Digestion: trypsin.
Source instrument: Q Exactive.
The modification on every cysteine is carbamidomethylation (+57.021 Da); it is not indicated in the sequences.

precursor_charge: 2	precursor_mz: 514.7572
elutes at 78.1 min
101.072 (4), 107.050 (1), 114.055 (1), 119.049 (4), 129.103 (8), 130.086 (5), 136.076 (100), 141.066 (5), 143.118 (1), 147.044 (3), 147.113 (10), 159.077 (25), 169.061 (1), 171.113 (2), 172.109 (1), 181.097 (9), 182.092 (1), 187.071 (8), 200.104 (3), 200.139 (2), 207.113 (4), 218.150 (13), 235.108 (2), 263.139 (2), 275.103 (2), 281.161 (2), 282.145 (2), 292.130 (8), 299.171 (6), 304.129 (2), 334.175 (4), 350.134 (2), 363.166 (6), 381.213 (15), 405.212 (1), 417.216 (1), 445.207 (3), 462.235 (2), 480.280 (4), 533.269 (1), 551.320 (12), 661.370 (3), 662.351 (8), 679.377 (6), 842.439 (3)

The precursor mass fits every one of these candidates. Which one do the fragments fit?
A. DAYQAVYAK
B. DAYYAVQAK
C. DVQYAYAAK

A - DAYQAVYAK.

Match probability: 0.99
Peak annotations: Imm-Q (101.072); y1-H2O (129.103); y1-NH3 (130.086); Imm-Y (136.076); internal-AV-CO (143.118); y1 (147.113); a2 (159.077); b2-H2O (169.061); internal-AV (171.113); internal-QA-CO (172.109); b2 (187.071); internal-QA (200.104); y2-H2O (200.139); internal-AY-CO (207.113); y2 (218.150); internal-AY (235.108); internal-VY (263.139); internal-YQ (292.130); internal-QAV (299.171); internal-AVY (334.175); b3 (350.134); internal-AYQ (363.166); y3 (381.213); internal-AVYA (405.212); internal-YQAV (462.235); y4 (480.280); y5 (551.320); y6-NH3 (662.351); y6 (679.377); y7 (842.439)